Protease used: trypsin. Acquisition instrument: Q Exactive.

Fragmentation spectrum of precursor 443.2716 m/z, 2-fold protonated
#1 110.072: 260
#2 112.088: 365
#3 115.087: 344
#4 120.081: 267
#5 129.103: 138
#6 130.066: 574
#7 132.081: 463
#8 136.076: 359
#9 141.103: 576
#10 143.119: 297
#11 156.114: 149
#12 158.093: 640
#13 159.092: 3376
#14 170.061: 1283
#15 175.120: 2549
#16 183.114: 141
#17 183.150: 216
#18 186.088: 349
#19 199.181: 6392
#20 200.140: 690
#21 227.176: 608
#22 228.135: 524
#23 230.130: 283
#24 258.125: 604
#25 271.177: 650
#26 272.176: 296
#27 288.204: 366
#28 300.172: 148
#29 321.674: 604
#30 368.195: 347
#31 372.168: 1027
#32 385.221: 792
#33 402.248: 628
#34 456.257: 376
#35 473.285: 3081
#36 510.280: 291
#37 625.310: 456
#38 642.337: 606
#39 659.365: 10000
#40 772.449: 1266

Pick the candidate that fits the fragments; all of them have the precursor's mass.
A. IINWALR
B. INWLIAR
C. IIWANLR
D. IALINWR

IIWANLR (C). The counts of b and y ions that match are 5 for A, 3 for B, 7 for C and 2 for D.

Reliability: firm, 99%
Fragment annotation:
mz,ion
112.09,imm R-17
158.09,y1-17
159.09,imm W
175.12,y1
186.09,internal-AN
199.18,a2
200.14,internal-NL-28
227.18,b2
228.14,internal-NL
230.13,internal-WA-28
258.13,internal-WA
271.18,y2-17
272.18,internal-IW-28
288.20,y2
300.17,internal-IW
321.67,y5-17(2+)
372.17,internal-WAN
385.22,y3-17
402.25,y3
456.26,y4-17
473.29,y4
642.34,y5-17
659.37,y5
772.45,y6